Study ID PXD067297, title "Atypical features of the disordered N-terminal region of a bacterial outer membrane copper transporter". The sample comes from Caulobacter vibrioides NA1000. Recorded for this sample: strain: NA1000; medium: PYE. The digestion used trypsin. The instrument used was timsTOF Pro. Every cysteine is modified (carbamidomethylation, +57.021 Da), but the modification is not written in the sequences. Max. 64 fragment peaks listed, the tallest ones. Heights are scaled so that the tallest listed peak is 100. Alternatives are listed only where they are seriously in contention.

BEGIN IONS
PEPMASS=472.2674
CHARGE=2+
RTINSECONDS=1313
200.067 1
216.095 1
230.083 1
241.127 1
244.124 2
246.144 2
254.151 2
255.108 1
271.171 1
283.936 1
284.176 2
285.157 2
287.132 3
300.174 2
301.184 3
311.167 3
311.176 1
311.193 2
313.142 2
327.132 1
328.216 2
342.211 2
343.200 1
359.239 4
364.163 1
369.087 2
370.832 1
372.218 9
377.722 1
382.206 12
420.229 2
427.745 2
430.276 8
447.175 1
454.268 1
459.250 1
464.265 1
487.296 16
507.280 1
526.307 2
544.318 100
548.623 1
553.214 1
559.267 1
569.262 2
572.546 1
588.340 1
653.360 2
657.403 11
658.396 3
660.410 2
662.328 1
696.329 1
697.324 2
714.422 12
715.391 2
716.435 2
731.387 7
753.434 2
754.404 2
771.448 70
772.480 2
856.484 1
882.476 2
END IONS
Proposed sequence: ATGGIGGAIAR [very high, 99%]
PTMs: none
Molecular formula: C39H70N14O13
Error: -4.7 ppm
Intensity explained: 72%
Backbone bonds with an ion: 7 of 10
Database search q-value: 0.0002
Protein's organism: Caulobacter vibrioides
Cleavage: one end was not made by the enzyme
Residues the ladder does not order: A1-T2, I9-R11
Identified fragments: {"TGG internal": 216.095, "GGIG internal": 285.157, "b4": 287.132, "y3-NH3": 342.211, "y3": 359.239, "b5-H2O": 382.206, "y10-H2O²⁺": 427.745, "y4": 430.276, "y5": 487.296, "y6": 544.318, "y7": 657.403, "y8": 714.422, "y9": 771.448}